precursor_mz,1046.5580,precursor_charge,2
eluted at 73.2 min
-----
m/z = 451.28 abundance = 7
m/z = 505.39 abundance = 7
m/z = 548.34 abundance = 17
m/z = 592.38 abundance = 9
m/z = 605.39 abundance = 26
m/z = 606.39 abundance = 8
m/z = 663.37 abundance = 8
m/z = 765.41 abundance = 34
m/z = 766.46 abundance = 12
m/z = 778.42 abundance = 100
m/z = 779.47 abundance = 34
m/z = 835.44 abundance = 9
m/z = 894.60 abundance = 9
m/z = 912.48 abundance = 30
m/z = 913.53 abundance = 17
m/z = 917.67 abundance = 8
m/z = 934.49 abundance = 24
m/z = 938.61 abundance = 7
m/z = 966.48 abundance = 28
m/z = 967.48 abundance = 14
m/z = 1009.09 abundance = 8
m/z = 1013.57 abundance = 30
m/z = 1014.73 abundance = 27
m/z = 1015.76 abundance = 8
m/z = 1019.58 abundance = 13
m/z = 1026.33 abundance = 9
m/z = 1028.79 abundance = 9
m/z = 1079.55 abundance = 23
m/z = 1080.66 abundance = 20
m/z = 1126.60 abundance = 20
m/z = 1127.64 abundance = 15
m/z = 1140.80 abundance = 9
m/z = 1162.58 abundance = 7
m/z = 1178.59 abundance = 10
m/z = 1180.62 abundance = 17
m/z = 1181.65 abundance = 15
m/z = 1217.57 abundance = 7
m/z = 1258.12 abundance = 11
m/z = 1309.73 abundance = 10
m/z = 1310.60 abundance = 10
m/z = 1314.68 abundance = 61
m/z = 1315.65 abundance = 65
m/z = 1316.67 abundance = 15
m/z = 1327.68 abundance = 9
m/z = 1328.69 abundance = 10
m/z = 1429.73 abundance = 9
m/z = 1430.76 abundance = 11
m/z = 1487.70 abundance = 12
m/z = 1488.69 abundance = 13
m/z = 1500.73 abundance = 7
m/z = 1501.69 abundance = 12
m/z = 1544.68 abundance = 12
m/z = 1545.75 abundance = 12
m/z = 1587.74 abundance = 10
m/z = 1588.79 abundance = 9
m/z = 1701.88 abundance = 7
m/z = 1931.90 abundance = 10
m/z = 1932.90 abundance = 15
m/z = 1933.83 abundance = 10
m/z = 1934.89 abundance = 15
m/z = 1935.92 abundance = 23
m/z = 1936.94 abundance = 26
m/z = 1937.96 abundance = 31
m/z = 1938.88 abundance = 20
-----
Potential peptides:
1) (tmtpro)-SLSADGMLTFC(cam)GPK(tmtpro), 99%
Modified residues: a TMTpro tag on the N-terminus, carbamidomethylation on C11 and a TMTpro tag on K14 | Error: +1.2 ppm | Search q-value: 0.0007 | From protein: Alpha-crystallin A chain (CRYAA, P02489) | Neutral mass: 2091.101 Da | Termini: one end was not made by the enzyme | Residues whose order the peaks leave open: S1-L2
Marked peaks:
y1 451.28
y2 548.34
y3 605.39
y4 765.41
y5 912.48
y6 1013.57
y7 1126.60
y9 1314.68
y10 1429.73
y11 1500.73
y12 1587.74
b2 505.39
b3 592.38
b4 663.37
b5 778.42
b6 835.44
b7 966.48
b8 1079.55
b9 1180.62
b10 1327.68
b11 1487.70
b12 1544.68
b9-H2O 1162.58
b10-H2O 1309.73
a7 938.61
y3 13C 606.39
y4 13C 766.46
b5 13C 779.47
y5 13C 913.53
b7 13C 967.48
b8 13C 1080.66
y7 13C 1127.64
b9 13C 1181.65
b10-H2O 13C 1310.60
b10 13C 1328.69
b11 13C 1488.69
b12 13C 1545.75
y12 13C 1588.79

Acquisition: The sample comes from Homo sapiens. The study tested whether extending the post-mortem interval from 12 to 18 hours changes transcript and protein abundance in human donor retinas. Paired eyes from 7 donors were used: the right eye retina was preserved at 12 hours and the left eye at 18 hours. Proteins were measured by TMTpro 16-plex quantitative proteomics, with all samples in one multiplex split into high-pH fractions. Sample conditions: material: retina (macular punch inferior to fovea); mixed in multiplex: post-mortem interval 12 h and 18 h, 7 donors; fraction: high pH fraction 32% acetonitrile. Proteolysis: trypsin. The instrument was Orbitrap Eclipse, and the fragmentation method was CID. Fragment masses are of low resolution, good to about 0.5 m/z.